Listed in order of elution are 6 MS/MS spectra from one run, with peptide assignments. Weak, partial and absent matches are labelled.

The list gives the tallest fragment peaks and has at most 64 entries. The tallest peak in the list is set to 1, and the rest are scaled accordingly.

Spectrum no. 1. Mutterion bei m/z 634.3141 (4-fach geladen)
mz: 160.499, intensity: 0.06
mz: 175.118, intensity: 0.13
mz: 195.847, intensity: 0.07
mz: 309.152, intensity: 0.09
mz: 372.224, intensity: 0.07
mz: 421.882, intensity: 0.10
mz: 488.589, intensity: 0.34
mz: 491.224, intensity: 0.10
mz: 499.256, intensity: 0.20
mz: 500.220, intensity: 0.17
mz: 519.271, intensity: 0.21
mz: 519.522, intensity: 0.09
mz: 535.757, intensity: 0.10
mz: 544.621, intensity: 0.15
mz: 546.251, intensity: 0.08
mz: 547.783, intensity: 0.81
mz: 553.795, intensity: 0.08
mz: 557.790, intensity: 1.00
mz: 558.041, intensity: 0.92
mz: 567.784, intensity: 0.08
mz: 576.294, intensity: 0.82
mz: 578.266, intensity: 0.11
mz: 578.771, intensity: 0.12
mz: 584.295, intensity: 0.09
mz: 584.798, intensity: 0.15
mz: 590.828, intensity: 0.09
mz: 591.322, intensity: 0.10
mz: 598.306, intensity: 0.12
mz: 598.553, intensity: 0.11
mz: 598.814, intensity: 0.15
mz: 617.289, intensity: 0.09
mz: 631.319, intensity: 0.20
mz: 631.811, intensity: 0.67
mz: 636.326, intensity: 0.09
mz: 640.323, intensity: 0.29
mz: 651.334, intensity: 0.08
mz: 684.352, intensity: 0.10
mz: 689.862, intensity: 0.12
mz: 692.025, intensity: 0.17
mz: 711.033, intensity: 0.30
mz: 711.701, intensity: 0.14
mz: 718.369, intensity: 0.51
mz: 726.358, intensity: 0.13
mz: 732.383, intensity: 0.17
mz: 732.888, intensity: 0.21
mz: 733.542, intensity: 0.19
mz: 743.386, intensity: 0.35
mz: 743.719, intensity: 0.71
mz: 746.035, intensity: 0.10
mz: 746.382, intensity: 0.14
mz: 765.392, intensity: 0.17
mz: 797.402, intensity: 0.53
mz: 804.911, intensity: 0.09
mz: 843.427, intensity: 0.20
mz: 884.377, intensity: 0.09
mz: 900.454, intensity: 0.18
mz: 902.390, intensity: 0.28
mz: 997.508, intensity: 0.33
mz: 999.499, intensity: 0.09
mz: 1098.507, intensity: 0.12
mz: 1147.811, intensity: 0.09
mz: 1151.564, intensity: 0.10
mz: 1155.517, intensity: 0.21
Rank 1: unidentified
Neutral mass: 2533.227 Da

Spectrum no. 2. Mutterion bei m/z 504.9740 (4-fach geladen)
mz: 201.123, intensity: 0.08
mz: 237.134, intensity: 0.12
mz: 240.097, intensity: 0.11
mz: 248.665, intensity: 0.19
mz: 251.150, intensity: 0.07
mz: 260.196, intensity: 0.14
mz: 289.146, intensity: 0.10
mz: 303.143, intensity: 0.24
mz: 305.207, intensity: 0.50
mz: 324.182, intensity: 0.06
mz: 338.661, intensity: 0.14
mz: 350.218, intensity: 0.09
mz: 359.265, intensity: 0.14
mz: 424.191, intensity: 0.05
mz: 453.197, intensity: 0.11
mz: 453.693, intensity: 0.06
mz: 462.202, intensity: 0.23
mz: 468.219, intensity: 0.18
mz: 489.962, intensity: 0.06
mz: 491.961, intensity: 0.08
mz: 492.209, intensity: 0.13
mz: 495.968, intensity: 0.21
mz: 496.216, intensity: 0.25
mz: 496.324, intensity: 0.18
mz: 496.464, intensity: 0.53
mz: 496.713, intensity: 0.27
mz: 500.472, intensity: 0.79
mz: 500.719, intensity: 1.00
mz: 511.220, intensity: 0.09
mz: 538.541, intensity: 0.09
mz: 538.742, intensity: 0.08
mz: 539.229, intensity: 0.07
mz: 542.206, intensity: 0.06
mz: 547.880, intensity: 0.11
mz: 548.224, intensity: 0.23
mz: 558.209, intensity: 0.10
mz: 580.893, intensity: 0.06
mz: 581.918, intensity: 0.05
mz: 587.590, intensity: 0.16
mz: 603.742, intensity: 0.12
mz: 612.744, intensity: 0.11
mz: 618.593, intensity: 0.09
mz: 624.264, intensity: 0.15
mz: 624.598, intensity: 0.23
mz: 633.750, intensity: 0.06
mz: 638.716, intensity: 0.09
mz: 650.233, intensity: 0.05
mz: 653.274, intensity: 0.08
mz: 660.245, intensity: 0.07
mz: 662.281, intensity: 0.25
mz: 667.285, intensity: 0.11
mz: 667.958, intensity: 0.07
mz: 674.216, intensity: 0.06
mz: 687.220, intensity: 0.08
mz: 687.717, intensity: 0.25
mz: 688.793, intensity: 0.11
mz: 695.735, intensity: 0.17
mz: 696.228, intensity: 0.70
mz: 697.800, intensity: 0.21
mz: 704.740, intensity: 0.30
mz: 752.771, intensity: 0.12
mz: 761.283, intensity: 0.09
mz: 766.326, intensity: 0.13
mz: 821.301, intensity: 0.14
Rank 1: QQTQHAVEGDC(+58.01)DIHVLK and a calcium ion in place of two protons (+37.947 Da), position not fixed by the fragments - 90%
Source protein: Alpha-2-HS-glycoprotein (AHSG, P12763) | Residues: 104-120 | Neutral mass: 2015.867 Da
Marked peaks: y2 at 260.196; y3 at 359.265; y4 at 496.324; y4++ at 248.665; y5++ at 305.207; y7++ at 462.202; y9++ at 548.224; y10++ at 612.744; y11++ at 662.281; y12++ at 697.800; y13++ at 766.326; y13+++ at 511.220; y15+++ at 587.590; b12++ at 704.740; b13++ at 761.283; b16+++ at 624.264; y7-H2O++ at 453.197; y7-NH3++ at 453.693; y10-H2O++ at 603.742; y11-H2O++ at 653.274; y12-H2O++ at 688.793; b2-NH3 at 240.097; b4-H2O at 468.219; b5-H2O++ at 303.143; b6-H2O++ at 338.661; b10-H2O++ at 538.742; b10-NH3++ at 539.229; b12-H2O++ at 695.735; b12-NH3++ at 696.228; b13-NH3++ at 752.771; b14-NH3++ at 821.301; p-H2O++++ at 500.472; p-NH3++++ at 500.719; internal-HV at 237.134; internal-IH at 251.150; internal-IHV at 350.218; b16+++ isotope at 624.598

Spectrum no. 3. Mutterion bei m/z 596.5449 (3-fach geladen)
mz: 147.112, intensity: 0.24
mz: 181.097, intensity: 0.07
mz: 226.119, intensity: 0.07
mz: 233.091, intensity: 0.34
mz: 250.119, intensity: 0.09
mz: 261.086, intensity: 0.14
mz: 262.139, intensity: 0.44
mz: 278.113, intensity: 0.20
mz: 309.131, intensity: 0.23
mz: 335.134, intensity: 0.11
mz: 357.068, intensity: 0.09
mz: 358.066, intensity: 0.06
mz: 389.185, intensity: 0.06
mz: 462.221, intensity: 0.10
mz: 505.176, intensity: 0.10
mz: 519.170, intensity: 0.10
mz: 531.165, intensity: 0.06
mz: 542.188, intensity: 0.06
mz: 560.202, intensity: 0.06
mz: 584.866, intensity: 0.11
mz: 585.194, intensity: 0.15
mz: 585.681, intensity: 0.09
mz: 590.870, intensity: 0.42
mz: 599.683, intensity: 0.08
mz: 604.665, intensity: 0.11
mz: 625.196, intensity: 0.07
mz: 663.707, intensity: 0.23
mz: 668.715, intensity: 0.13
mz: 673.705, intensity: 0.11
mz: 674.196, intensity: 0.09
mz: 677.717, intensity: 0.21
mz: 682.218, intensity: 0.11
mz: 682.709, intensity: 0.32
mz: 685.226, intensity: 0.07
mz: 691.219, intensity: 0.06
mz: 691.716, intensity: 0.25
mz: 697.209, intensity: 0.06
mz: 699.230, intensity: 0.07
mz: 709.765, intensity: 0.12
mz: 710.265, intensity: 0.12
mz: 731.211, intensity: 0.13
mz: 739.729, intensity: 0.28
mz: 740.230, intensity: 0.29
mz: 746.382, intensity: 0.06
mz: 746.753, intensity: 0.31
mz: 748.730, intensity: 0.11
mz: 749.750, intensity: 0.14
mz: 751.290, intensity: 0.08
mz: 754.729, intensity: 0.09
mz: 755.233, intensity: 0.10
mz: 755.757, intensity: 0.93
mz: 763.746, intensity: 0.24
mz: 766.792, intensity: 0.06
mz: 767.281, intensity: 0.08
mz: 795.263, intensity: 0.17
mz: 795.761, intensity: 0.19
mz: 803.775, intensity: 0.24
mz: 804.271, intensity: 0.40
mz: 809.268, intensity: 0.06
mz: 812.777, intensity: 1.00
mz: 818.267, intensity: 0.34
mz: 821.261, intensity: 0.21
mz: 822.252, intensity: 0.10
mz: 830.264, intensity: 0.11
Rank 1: YNGVFQEC(+58.01)C(+58.01)QAEDK, carrying a calcium ion in place of two protons (+37.947 Da) at an undetermined site - 90%
Source protein: Albumin (ALB, P02769) | Residues: 184-197 | Neutral mass: 1786.613 Da
Marked peaks: y1 at 147.112; y2 at 262.139; y4 at 462.221; y6 at 751.290; y10++ at 677.717; y12++ at 755.757; y13++ at 812.777; y13+++ at 542.188; b2 at 278.113; b3 at 335.134; y10-H2O++ at 668.715; y12-H2O++ at 746.753; y13-H2O++ at 803.775; y13-NH3++ at 804.271; b2-NH3 at 261.086; a2 at 250.119; p-NH3+++ at 590.870

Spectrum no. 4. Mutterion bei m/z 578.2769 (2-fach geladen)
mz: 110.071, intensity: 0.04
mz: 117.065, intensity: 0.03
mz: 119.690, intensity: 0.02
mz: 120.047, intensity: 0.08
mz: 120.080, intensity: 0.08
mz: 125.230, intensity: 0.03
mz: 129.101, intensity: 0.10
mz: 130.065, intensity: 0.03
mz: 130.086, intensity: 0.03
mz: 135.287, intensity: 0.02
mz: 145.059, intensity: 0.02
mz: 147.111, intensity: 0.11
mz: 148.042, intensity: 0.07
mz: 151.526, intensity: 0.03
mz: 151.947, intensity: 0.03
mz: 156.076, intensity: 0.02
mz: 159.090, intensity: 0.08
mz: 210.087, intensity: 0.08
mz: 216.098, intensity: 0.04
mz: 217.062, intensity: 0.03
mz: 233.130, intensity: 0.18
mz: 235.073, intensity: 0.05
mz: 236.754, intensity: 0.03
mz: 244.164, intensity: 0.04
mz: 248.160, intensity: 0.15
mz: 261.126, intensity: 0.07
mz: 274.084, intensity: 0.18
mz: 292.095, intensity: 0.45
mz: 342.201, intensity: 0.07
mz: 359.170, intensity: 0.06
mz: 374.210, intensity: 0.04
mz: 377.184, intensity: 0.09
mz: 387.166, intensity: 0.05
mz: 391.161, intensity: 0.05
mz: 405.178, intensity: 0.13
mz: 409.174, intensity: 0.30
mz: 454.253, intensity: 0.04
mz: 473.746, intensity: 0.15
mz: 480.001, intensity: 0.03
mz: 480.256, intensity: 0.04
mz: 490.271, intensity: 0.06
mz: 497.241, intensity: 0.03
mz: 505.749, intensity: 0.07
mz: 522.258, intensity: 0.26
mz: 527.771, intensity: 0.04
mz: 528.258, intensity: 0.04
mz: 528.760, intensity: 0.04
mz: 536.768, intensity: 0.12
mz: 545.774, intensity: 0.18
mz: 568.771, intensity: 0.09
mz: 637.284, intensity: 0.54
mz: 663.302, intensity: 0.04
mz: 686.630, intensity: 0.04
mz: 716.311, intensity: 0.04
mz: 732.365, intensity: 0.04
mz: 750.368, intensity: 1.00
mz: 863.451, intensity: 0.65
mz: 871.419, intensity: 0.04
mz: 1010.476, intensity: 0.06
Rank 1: GSM(+15.99)ILDIC(+58.01)TK as its M+1 isotope - 99%
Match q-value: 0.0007 | Source protein: Complement C3 (C3, Q2UVX4) | Residues: 1381-1390 | Neutral mass: 1154.539 Da (M+1 peak) | Order taken from the database: G1-S2
Marked peaks: y1 at 147.111; y2 at 248.160; y3 at 409.174; y4 at 522.258; y5 at 637.284; y6 at 750.368; y7 at 863.451; y8 at 1010.476; y8++ at 505.749; b2 at 145.059; b3 at 292.095; b4 at 405.178; y1-H2O at 129.101; y1-NH3 at 130.086; y3-H2O at 391.161; y8-CH4SO++ at 473.746; b3-H2O at 274.084; b4-H2O at 387.166; a2 at 117.065; a4 at 377.184; p-CH4SO++ at 545.774; p-H2O++ at 568.771; internal-SM(+15.99)-H2O at 217.062; internal-M(+15.99)I-CO at 233.130; internal-SM(+15.99) at 235.073; internal-M(+15.99)I at 261.126; internal-ILD at 342.201; internal-M(+15.99)IL at 374.210

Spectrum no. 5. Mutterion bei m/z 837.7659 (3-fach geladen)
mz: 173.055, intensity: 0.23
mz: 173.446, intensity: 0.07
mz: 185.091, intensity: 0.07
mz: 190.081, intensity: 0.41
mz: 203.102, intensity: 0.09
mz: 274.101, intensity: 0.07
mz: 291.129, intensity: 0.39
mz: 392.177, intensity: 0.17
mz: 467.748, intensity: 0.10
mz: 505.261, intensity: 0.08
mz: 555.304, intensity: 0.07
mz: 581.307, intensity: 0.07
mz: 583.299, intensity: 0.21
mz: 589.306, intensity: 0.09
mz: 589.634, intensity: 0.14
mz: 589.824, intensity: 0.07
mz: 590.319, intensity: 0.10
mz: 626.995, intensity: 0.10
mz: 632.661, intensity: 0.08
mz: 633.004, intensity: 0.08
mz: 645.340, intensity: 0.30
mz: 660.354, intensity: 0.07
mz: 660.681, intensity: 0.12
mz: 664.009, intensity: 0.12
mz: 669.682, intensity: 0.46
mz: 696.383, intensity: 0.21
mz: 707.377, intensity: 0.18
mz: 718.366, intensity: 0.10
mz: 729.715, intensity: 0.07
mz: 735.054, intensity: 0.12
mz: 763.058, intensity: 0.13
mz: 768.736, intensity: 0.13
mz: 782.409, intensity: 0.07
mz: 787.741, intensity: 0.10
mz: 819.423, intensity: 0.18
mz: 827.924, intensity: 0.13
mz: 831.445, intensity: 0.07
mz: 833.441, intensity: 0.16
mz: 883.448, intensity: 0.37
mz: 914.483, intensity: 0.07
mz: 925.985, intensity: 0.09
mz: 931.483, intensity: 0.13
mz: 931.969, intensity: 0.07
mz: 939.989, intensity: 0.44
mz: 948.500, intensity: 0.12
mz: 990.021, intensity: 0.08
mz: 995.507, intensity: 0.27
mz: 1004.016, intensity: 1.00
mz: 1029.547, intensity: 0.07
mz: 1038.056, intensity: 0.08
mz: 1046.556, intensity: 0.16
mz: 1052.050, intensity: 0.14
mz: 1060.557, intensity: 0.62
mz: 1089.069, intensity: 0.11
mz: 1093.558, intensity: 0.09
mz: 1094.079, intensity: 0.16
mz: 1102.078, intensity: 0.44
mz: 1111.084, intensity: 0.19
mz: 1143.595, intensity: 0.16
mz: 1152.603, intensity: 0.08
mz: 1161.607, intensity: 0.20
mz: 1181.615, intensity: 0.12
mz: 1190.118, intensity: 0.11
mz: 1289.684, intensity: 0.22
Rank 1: GFQHLLHTLNQPNHQLQLTTGN - 99%
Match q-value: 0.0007 | Source protein: Alpha-1-antiproteinase (SERPINA1, P34955) | Residues: 117-138 | Neutral mass: 2510.276 Da | Order taken from the database: G1-L5, L9-N10, P12-H14
Marked peaks: y2 at 190.081; y3 at 291.129; y4 at 392.177; y5 at 505.261; b5 at 583.299; b6 at 696.383; b7 at 833.441; b8++ at 467.748; b10 at 1161.607; b10++ at 581.307; b11 at 1289.684; b11++ at 645.340; b14++ at 819.423; b15++ at 883.448; b16++ at 939.989; b17++ at 1004.016; b18++ at 1060.557; b19++ at 1111.084; b21++ at 1190.118; y2-NH3 at 173.055; y3-NH3 at 274.101; b10-H2O at 1143.595; b16-NH3++ at 931.483; b17-NH3++ at 995.507; b18-NH3++ at 1052.050; b19-H2O++ at 1102.078; b20-H2O++ at 1152.603; b21-NH3++ at 1181.615; a5 at 555.304; internal-TT-H2O at 185.091; internal-TT at 203.102; internal-PNHQLQ at 718.366

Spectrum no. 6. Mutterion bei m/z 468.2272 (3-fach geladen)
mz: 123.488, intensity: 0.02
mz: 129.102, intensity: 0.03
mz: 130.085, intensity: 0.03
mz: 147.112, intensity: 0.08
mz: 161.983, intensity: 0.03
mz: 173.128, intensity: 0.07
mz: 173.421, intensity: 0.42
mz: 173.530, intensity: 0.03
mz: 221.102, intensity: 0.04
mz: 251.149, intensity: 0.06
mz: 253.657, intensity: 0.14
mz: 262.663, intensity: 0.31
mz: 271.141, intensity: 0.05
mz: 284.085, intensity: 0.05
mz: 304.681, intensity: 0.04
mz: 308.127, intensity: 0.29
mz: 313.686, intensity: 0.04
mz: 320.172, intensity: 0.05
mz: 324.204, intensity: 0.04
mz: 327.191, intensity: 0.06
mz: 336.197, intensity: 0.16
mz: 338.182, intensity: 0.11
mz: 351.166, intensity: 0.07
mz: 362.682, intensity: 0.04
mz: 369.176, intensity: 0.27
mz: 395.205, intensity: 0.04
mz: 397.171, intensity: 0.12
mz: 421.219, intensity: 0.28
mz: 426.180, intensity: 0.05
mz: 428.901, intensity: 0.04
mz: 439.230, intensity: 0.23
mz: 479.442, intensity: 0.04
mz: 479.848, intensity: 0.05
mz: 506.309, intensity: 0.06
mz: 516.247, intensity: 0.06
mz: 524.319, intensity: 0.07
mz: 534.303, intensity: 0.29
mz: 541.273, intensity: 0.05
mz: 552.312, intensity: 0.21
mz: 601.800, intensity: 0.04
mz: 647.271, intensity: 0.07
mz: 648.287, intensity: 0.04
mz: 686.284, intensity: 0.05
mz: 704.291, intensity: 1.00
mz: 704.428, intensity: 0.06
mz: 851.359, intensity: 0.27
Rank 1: SLHTLFGD(-18.01)ELC(+58.01)K - 55%; alternatively SLHTLFGDE(-18.01)LC(+58.01)K - 30%
The fragments leave the site open.
Source protein: Albumin (ALB, P02769) | Residues: 89-100 | Neutral mass: 1401.660 Da
Marked peaks (top candidate): y1 at 147.112; y2 at 308.127; y5 at 647.271; y6 at 704.291; y7 at 851.359; y7++ at 426.180; b3 at 338.182; b4 at 439.230; b5 at 552.312; y1-H2O at 129.102; y1-NH3 at 130.085; y6-H2O at 686.284; b3-H2O at 320.172; b5-H2O at 534.303; a2 at 173.128; a5 at 524.319; internal-LH at 251.149; internal-GD(-18.01)E at 284.085; internal-GD(-18.01)EL at 397.171

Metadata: The sample was sourced from Homo sapiens. Sample details: strain: adipose-derived mesenchymal stromal cells; material: conditioned medium; treatment: none (resting); extract: proteins retained on 3 kDa filter. Protease for the digest: trypsin. Acquisition instrument: Orbitrap Fusion.